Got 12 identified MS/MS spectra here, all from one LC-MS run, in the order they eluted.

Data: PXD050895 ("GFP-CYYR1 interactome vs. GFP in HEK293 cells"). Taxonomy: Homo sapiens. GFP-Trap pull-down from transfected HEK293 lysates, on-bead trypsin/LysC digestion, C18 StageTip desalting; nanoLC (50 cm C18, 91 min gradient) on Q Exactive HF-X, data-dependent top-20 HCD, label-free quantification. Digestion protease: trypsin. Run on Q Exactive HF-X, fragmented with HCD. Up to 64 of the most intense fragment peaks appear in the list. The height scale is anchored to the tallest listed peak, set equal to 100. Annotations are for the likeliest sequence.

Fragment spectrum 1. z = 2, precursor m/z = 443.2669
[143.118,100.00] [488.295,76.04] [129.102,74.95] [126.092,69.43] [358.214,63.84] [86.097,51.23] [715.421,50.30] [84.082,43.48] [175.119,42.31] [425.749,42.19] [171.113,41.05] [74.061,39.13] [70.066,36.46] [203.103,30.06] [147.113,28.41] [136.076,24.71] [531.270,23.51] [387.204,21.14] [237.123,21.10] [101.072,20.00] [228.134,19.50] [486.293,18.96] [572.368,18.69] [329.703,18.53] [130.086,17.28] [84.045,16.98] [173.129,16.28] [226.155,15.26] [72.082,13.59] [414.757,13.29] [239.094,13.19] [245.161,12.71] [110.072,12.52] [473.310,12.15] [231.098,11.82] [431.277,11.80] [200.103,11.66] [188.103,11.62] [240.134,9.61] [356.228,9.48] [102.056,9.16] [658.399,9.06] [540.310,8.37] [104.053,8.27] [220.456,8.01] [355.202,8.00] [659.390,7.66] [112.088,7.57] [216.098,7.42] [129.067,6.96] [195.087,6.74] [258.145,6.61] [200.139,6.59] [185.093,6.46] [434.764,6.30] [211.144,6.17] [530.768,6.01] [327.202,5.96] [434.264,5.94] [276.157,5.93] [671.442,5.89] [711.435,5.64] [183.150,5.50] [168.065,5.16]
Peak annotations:
m/z 147.113: y1 +K
m/z 431.277: y4 +AGR
m/z 658.399: y6 +VQ
m/z 329.703: y6^2
m/z 715.421: y7 +G
m/z 358.214: y7^2
m/z 414.757: y8^2 +L
m/z 171.113: b2 +GL
m/z 228.134: b3 +G
m/z 327.202: b4 +V
m/z 129.102: y1-H2O
m/z 130.086: y1-NH3
m/z 143.118: a2
m/z 200.139: a3
m/z 434.264: prec-H2O^2
m/z 72.082: immonium V
m/z 84.045: immonium Q-NH3
m/z 84.082: immonium K-NH3
m/z 86.097: immonium L/I
m/z 101.072: immonium Q
m/z 112.088: immonium R-NH3
m/z 434.764: prec-H2O^2 iso1
ID: GLGVQAGRK, confident
Backbone bonds with an ion: 6 of 8
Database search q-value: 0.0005

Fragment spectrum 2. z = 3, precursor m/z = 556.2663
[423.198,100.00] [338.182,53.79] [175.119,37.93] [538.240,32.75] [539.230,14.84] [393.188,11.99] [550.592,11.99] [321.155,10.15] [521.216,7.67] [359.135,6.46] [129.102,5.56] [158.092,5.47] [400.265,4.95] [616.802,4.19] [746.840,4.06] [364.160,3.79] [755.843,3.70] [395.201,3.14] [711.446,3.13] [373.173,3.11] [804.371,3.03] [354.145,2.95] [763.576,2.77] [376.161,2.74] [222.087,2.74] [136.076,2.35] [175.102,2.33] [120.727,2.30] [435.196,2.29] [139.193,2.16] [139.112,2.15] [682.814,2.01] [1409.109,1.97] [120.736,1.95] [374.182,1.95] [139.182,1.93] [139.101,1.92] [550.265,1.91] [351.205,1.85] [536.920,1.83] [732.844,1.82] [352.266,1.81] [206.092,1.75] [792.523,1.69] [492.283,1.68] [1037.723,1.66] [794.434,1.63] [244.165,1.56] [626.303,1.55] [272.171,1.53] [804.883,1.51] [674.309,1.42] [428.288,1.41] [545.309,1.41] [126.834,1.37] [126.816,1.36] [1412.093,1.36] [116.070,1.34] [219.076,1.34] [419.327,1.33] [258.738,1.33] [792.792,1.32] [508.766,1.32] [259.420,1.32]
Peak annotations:
m/z 175.119: y1 +R
m/z 545.309: y4 +EIQ
m/z 351.205: y5^2 +R
m/z 616.802: y11^2
m/z 674.309: y12^2 +D
m/z 755.843: y13^2 +Y
m/z 435.196: b3 +RYD
m/z 682.814: b12^2
m/z 746.840: b13^2 +Q
m/z 158.092: y1-NH3
m/z 550.265: prec-H2O^3
m/z 550.592: prec-NH3^3
m/z 136.076: immonium Y
ID: RYDSNSGGEREIQR, confident
Backbone bonds with an ion: 7 of 13
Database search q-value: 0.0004

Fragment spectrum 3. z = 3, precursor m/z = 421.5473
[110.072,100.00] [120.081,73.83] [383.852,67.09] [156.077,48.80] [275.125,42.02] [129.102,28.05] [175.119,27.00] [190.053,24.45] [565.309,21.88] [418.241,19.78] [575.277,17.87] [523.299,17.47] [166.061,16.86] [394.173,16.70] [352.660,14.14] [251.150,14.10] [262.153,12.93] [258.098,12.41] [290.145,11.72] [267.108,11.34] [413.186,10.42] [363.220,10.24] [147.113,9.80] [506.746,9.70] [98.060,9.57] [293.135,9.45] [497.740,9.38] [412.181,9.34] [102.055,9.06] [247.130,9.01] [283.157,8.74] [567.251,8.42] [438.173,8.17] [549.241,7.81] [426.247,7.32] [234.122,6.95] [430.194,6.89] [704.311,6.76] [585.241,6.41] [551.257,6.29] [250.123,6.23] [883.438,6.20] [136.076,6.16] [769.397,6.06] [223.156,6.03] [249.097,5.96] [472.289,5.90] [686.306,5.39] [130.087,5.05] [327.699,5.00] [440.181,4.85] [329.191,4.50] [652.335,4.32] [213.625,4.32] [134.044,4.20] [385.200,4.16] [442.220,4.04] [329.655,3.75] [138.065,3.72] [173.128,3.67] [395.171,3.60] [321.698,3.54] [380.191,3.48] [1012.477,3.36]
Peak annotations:
m/z 175.119: y1 +R
m/z 290.145: y2 +D
m/z 418.241: y3 +K
m/z 565.309: y4 +F
m/z 283.157: y4^2
m/z 769.397: y6 +GF
m/z 385.200: y6^2
m/z 883.438: y7 +N
m/z 442.220: y7^2
m/z 1012.477: y8 +E
m/z 506.746: y8^2
m/z 575.277: y9^2 +H
m/z 383.852: y9^3
m/z 251.150: b2 +IH
m/z 380.191: b3 +E
m/z 551.257: b5 +NG
m/z 497.740: y8-H2O^2
m/z 223.156: a2
m/z 249.097: int. HE-H2O
m/z 267.108: int. HE
m/z 438.173: int. HENG
m/z 102.055: immonium E
m/z 110.072: immonium H
m/z 120.081: immonium F
ID: IHENGFFKDR, confident
Backbone bonds with an ion: 9 of 9
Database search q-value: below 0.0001

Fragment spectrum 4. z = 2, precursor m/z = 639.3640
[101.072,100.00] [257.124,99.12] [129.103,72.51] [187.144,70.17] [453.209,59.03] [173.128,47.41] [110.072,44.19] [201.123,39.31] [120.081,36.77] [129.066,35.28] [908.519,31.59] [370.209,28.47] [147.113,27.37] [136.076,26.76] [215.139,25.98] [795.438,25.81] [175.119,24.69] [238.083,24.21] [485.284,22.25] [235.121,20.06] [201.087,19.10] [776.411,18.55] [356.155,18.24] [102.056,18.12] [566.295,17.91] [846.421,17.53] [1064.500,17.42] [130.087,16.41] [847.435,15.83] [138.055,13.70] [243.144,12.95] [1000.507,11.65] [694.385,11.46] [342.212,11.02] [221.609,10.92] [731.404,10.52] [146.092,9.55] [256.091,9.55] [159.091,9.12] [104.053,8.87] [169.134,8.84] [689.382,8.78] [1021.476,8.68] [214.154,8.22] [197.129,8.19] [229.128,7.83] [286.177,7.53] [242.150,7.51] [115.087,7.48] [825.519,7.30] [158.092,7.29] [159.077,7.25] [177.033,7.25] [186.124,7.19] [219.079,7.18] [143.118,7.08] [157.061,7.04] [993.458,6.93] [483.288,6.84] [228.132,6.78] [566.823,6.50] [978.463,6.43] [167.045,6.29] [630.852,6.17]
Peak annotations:
m/z 356.155: y3 +HEA
m/z 453.209: y4 +P
m/z 566.295: y5 +L
m/z 694.385: y6 +K
m/z 795.438: y7 +T
m/z 908.519: y8 +L
m/z 129.066: b2 +GA
m/z 257.124: b3 +Q
m/z 370.209: b4 +I
m/z 483.288: b5 +L
m/z 825.519: b8 +TKL
m/z 201.087: y2-H2O
m/z 566.823: y10-NH3^2
m/z 101.072: a2
m/z 229.128: a3
m/z 342.212: a4
m/z 630.852: prec-NH3^2
m/z 102.056: immonium E
m/z 110.072: immonium H
ID: GAQILTKLPHEA, confident
Backbone bonds with an ion: 8 of 11
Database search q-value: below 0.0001

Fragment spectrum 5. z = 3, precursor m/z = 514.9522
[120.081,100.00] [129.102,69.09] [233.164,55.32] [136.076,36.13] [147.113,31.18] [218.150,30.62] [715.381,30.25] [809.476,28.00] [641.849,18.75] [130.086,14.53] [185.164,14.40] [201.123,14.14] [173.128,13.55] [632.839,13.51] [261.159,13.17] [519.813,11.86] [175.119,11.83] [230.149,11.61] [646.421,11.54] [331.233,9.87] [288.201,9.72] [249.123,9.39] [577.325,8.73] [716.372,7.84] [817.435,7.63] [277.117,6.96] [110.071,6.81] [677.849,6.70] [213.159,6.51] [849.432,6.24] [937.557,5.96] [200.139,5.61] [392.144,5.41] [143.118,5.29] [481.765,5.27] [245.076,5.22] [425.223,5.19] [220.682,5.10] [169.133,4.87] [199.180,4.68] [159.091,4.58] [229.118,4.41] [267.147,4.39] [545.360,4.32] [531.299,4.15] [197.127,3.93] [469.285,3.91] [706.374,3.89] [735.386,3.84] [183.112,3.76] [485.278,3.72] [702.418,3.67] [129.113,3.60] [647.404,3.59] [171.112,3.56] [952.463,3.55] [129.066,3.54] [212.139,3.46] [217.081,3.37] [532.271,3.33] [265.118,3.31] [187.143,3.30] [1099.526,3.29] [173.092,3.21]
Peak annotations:
m/z 147.113: y1 +K
m/z 218.150: y2 +A
m/z 331.233: y3 +I
m/z 545.360: y5 +TL
m/z 646.421: y6 +T
m/z 809.476: y7 +Y
m/z 469.285: y8^2 +K
m/z 519.813: y9^2 +T
m/z 577.325: y10^2 +D
m/z 641.849: y11^2 +E
m/z 715.381: y12^2 +F
m/z 261.159: b2 +LF
m/z 1099.526: b9
m/z 129.102: y1-H2O
m/z 130.086: y1-NH3
m/z 200.139: y2-H2O
m/z 201.123: y2-NH3
m/z 632.839: y11-H2O^2
m/z 706.374: y12-H2O^2
m/z 233.164: a2
m/z 212.139: int. TK-H2O
m/z 217.081: int. DT
m/z 230.149: int. TK
m/z 245.076: int. ED
m/z 249.123: int. FE-CO
m/z 265.118: int. YT
m/z 277.117: int. FE
m/z 392.144: int. FED
m/z 120.081: immonium F
m/z 136.076: immonium Y
ID: LFEDTKYTTLIAK, confident
Backbone bonds with an ion: 12 of 12
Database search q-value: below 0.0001

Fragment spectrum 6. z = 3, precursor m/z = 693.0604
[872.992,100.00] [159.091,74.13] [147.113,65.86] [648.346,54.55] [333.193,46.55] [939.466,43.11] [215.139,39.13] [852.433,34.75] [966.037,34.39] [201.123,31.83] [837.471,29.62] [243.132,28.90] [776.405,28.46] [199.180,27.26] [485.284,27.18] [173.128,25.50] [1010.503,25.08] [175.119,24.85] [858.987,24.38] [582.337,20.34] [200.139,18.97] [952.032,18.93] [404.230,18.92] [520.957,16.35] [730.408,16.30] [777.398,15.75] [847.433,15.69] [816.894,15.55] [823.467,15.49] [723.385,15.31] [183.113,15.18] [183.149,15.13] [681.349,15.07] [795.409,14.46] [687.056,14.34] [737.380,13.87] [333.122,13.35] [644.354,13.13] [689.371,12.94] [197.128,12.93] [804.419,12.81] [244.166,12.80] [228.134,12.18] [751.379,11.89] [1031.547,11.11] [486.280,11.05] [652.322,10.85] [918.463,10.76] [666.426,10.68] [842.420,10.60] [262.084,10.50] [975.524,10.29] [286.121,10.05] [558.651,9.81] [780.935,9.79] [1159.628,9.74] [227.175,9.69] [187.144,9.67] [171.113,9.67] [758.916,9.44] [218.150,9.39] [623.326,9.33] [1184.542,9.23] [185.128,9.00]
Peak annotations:
m/z 147.113: y1 +K
m/z 333.193: y2 +W
m/z 404.230: y3 +A
m/z 666.426: b6
m/z 730.408: b14^2
m/z 780.935: b15^2 +T
m/z 837.471: b16^2 +L
m/z 872.992: b17^2 +A
m/z 966.037: b18^2 +W
m/z 687.056: prec-H2O^3
m/z 159.091: immonium W
ID: (ac)-AARVLIIGSGGREHTLAWK, probable
Backbone bonds with an ion: 6 of 18
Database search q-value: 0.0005

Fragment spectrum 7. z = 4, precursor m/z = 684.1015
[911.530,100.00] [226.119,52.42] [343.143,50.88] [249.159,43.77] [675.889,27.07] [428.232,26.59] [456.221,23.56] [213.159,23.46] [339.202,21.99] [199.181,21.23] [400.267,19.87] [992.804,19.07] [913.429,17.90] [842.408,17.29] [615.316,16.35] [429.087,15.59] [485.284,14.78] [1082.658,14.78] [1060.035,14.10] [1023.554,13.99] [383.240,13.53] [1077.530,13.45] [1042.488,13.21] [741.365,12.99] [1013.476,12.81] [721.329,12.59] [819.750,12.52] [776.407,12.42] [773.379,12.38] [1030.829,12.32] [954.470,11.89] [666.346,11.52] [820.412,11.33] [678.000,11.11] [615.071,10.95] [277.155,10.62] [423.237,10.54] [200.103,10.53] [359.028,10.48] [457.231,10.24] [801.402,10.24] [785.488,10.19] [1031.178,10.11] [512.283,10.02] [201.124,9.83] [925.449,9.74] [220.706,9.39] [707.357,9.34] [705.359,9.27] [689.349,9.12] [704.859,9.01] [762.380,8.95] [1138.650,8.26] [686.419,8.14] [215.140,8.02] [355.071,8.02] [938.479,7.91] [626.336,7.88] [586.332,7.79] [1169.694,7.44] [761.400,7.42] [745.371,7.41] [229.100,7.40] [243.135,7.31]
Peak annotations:
m/z 626.336: y5
m/z 741.365: y6 +D
m/z 842.408: y7 +T
m/z 457.231: y8^2 +A
m/z 1042.488: y9 +E
m/z 1060.035: y18^2
m/z 819.750: y21^3 +PQI
m/z 615.071: y21^4
m/z 277.155: b2 +IY
m/z 820.412: y14-NH3^2
m/z 249.159: a2
m/z 615.316: y21^4 iso1
ID: IYPQIPDHLKEPFLEATDNSHLR, probable
Backbone bonds with an ion: 7 of 22
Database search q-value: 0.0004

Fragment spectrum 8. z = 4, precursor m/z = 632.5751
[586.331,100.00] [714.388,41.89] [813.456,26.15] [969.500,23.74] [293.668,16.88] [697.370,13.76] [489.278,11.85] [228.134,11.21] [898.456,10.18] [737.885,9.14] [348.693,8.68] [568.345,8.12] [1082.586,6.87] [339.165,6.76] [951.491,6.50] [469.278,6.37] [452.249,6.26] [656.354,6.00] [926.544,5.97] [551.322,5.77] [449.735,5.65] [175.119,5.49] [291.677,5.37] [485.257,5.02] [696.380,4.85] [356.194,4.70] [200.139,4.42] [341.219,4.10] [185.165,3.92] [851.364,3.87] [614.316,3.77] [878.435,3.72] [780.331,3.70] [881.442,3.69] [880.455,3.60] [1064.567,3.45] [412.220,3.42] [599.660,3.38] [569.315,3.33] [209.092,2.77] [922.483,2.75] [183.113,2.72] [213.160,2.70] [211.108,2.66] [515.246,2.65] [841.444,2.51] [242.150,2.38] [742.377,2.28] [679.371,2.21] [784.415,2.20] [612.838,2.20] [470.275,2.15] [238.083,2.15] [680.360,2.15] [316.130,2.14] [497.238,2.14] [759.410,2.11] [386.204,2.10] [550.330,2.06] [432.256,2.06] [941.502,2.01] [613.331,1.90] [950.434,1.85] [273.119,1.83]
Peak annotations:
m/z 175.119: y1 +R
m/z 612.838: y11^2
m/z 656.354: y12^2 +S
m/z 737.885: y13^2 +Y
m/z 759.410: b6
m/z 922.483: b7 +Y
m/z 356.194: y3-NH3
m/z 211.108: b2-H2O
ID: IDRLFNYMYSTAPRPSLEPTR, probable
Backbone bonds with an ion: 6 of 20
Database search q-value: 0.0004

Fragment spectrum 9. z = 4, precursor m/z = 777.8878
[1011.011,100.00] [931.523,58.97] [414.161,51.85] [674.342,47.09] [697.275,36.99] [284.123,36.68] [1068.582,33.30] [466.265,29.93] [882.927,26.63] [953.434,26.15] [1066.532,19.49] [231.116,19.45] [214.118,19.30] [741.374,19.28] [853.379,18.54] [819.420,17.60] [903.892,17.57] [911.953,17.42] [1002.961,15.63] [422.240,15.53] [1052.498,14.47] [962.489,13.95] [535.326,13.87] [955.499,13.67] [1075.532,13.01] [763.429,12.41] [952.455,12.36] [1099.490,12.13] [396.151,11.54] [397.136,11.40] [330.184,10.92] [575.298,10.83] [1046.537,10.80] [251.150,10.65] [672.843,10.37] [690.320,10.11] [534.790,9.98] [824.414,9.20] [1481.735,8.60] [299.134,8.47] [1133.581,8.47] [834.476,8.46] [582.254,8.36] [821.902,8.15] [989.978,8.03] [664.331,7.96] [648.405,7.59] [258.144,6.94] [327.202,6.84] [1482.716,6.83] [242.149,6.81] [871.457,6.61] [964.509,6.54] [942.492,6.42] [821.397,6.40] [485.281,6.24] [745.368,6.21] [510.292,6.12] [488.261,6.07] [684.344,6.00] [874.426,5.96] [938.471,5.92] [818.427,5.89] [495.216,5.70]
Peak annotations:
m/z 422.240: y3 +FQK
m/z 648.405: y5 +LI
m/z 763.429: y6 +D
m/z 834.476: y7 +A
m/z 931.523: y8 +P
m/z 466.265: y8^2
m/z 1046.537: y9 +D
m/z 1133.581: y10 +S
m/z 672.843: y12^2 +PN
m/z 251.150: b2 +IH
m/z 535.326: b5 +KGV
m/z 955.499: b8 +YQE
m/z 1068.582: b9 +L
m/z 534.790: b9^2
m/z 1481.735: b13
m/z 741.374: b13^2
m/z 882.927: b16^2 +PAD
m/z 258.144: y2-NH3
m/z 664.331: y12-NH3^2
m/z 938.471: b8-NH3
m/z 874.426: b16-NH3^2
m/z 284.123: int. DPA
m/z 299.134: int. PNS
m/z 414.161: int. PNSD
m/z 495.216: int. PADPN
m/z 510.292: int. PADLI
m/z 582.254: int. PNSDPA
ID: IHKGVYQELPNSDPADPNSDPADLIFQK, probable
Backbone bonds with an ion: 13 of 27
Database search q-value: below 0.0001

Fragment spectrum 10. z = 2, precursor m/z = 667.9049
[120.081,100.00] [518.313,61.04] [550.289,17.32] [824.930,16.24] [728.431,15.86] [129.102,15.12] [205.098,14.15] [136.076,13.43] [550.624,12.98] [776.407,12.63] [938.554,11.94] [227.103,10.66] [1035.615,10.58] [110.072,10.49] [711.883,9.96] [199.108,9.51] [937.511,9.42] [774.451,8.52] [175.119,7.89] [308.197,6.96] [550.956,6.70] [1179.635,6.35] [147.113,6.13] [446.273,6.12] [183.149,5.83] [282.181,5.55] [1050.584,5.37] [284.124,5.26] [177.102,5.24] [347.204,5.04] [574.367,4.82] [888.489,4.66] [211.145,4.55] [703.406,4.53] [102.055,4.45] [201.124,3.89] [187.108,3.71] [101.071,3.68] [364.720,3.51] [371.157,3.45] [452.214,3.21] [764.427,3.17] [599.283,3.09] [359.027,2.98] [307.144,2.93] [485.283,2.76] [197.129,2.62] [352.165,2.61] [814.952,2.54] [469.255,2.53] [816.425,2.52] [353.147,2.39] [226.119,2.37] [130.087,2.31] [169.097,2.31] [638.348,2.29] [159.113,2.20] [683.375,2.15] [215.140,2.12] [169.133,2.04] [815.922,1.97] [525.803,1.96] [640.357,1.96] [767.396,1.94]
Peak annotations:
m/z 147.113: y1 +K
m/z 728.431: y7
m/z 364.720: y7^2
m/z 938.554: y9 +PI
m/z 1035.615: y10 +P
m/z 518.313: y10^2
m/z 187.108: b2 +VS
m/z 129.102: y1-H2O
m/z 130.087: y1-NH3
m/z 169.097: b2-H2O
m/z 282.181: b3-H2O
m/z 159.113: a2
m/z 308.197: int. LPP
ID: VSLPPIPAVSNIK, probable
Backbone bonds with an ion: 5 of 12
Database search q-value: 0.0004
Likely interfering peptide: FGFPEGSVELYAEKVATR (3+, m/z 667.34): y1 175.119, b2 205.098, y3 347.204, b3 352.165, y4 446.273, y5 574.367, y6 703.406, y7 774.451, y8 937.511, y10 1179.635

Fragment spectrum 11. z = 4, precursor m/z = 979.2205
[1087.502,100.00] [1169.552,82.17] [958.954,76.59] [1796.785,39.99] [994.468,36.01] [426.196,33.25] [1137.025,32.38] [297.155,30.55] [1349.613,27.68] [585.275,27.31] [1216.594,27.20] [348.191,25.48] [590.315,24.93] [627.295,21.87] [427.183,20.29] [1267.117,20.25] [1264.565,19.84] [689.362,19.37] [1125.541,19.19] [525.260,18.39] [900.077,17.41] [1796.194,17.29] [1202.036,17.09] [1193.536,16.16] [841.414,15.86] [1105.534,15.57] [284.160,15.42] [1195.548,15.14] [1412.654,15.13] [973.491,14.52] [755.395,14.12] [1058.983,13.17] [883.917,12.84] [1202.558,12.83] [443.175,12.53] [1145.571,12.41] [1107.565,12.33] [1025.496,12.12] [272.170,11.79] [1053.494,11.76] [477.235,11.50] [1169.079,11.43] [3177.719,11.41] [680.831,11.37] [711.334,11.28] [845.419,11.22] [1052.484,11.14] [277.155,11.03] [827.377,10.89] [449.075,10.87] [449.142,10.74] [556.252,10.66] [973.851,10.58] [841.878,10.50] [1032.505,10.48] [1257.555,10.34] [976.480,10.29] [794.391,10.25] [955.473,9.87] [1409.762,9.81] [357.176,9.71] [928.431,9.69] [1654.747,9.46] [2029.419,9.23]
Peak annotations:
m/z 689.362: y6
m/z 680.831: y12^2
m/z 958.954: y17^2
m/z 994.468: y18^2 +A
m/z 1058.983: y19^2 +E
m/z 1087.502: y20^2 +G
m/z 1137.025: y21^2 +V
m/z 1349.613: y25^2
m/z 900.077: y25^3
m/z 348.191: b3 +ALY
m/z 590.315: b5 +LE
m/z 1032.505: b9
m/z 1145.571: b10 +L
m/z 1216.594: b11 +A
m/z 297.155: int. PAQ
m/z 357.176: int. QEV
m/z 426.196: int. PAQE
m/z 443.175: int. PTED
m/z 627.295: int. PTEDLA
ID: ALYLEPTEDLAPAQEVGEAPSQEDERSALDVASEQR, probable
Backbone bonds with an ion: 12 of 35
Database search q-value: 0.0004

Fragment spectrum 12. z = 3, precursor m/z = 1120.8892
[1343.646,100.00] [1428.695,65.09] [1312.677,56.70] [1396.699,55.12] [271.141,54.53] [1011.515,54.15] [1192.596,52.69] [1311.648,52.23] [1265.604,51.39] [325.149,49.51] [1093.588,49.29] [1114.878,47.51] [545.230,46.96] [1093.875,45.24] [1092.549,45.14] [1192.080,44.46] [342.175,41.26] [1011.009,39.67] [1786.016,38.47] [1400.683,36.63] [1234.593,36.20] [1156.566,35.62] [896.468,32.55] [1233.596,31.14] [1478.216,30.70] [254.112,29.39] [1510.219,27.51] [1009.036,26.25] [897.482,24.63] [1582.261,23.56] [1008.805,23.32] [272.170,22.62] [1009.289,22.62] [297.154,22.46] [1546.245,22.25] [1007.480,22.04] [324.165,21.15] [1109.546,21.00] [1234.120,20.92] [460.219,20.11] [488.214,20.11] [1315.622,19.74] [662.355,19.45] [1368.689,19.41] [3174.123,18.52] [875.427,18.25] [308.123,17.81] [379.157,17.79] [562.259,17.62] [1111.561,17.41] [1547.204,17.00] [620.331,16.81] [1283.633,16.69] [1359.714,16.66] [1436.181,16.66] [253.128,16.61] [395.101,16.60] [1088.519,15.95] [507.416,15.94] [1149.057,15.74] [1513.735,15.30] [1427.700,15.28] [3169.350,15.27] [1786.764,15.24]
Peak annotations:
m/z 896.468: y15^2
m/z 1011.009: y18^2 +GGD
m/z 1092.549: y19^2 +Y
m/z 1156.566: y20^2 +Q
m/z 1192.080: y21^2 +A
m/z 1265.604: y22^2 +M(ox)
m/z 1343.646: y24^2 +GV
m/z 1428.695: y26^2 +GL
m/z 1510.219: y27^2 +Y
m/z 271.141: b3 +QAA
m/z 342.175: b4 +A
m/z 562.259: b6 +YG
m/z 1233.596: y22-CH4SO^2
m/z 1311.648: y24-CH4SO^2
m/z 1396.699: y26-CH4SO^2
m/z 253.128: b3-H2O
m/z 254.112: b3-NH3
m/z 324.165: b4-H2O
m/z 325.149: b4-NH3
m/z 488.214: b5-NH3
m/z 545.230: b6-NH3
m/z 1114.878: prec-H2O^3
m/z 1011.515: y18^2 iso1
ID: QAAAYGLGVM(ox)AQYGGDNYRPFCTEALPLLVR, probable
Backbone bonds with an ion: 11 of 30
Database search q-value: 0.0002